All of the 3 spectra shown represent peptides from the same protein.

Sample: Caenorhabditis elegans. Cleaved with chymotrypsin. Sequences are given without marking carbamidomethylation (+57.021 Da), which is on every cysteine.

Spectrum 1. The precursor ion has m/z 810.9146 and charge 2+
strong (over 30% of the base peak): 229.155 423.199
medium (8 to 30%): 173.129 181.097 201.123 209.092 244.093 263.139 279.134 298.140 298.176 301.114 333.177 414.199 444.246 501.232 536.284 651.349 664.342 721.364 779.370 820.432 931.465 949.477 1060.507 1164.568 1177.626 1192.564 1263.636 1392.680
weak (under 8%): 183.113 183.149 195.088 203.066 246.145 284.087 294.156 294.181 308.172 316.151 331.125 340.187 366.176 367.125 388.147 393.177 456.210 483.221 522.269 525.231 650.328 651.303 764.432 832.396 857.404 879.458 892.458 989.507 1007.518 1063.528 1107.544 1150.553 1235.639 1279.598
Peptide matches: {"LSDQGLQDIHGVEPL": "confident, 99%"}
Ion assignments: 173.13 a2, 183.11 b2-H2O, 195.09 internal HG, 201.12 b2, 203.07 internal SD, 229.16 y2, 244.09 internal DQ, 294.16 internal HGV, 298.14 b3-H2O, 301.11 internal DQG, 308.17 internal IHG, 316.15 b3, 331.13 internal SDQ, 340.19 y3-H2O, 366.18 internal DIH, 388.15 internal SDQG, 414.20 internal DQGL, 423.20 internal DIHG, 483.22 b5-H2O, 501.23 b5, 651.35 y6, 764.43 y7, 857.40 b8, 879.46 y8, 989.51 y9-H2O, 1007.52 y9, 1107.54 b10, 1164.57 b11, 1177.63 y11, 1235.64 a12, 1263.64 b12, 1392.68 b13

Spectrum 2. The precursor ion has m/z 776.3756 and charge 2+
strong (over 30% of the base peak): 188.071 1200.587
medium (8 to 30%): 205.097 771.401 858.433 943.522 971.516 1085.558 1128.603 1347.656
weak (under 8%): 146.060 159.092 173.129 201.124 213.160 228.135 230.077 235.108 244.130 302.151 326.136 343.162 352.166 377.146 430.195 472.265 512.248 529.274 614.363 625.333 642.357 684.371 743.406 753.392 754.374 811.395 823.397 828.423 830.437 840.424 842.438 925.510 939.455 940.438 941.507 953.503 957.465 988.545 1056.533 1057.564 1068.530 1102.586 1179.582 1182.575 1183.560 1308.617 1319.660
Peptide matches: {"SGVERLESLNDFW": "confident, 99%"}
Ion assignments: 159.09 imm W, 173.13 internal SL-CO, 201.12 internal SL, 205.10 y1, 228.14 internal LN, 230.08 internal ND, 244.13 b3, 343.16 internal LND, 352.17 y2, 377.15 internal NDF, 430.20 internal SLND, 512.25 b5-NH3, 529.27 b5, 614.36 a6, 625.33 b6-NH3, 642.36 b6, 743.41 a7, 753.39 b7-H2O, 754.37 b7-NH3, 771.40 b7, 830.44 a8, 840.42 b8-H2O, 858.43 b8, 943.52 a9, 953.50 b9-H2O, 971.52 b9, 1057.56 a10, 1068.53 b10-NH3, 1085.56 b10, 1179.58 y9, 1182.58 b11-H2O, 1183.56 b11-NH3, 1200.59 b11, 1308.62 y10, 1319.66 a12, 1347.66 b12

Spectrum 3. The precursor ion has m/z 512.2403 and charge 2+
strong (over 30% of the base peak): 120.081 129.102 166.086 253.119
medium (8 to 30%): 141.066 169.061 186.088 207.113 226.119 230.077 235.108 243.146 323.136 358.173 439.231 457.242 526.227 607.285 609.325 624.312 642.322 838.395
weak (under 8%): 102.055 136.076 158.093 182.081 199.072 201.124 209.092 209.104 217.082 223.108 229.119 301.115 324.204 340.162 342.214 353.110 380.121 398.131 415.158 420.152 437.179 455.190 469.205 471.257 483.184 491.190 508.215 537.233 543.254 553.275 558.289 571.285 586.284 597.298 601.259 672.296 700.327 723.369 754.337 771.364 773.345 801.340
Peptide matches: {"ANDNKVESF": "confident, 99%"}
Ion assignments: 102.06 imm E, 120.08 imm F, 158.09 a2, 166.09 y1, 169.06 b2-NH3, 186.09 b2, 199.07 internal ES-H2O, 201.12 internal VE-CO, 217.08 internal ES, 229.12 internal VE, 230.08 internal ND, 235.11 y2-H2O, 243.15 internal NK, 253.12 y2, 301.12 b3, 342.21 internal NKV, 358.17 internal DNK, 398.13 b4-NH3, 415.16 b4, 457.24 internal DNKV, 471.26 internal NKVE, 526.23 b5-NH3, 543.25 b5, 609.33 y5, 624.31 b6-H2O, 642.32 b6, 723.37 y6, 754.34 b7-NH3, 771.36 b7, 838.40 y7

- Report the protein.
  Protein phosphatase 1 regulatory subunit SDS22 homolog (sds-22, P45969).

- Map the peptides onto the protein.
  LSDQGLQDIHGVEPL (220-234), SGVERLESLNDFW (251-263), ANDNKVESF (264-272).

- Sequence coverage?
  The peptides cover 37 of the 326 residues, i.e. 11%.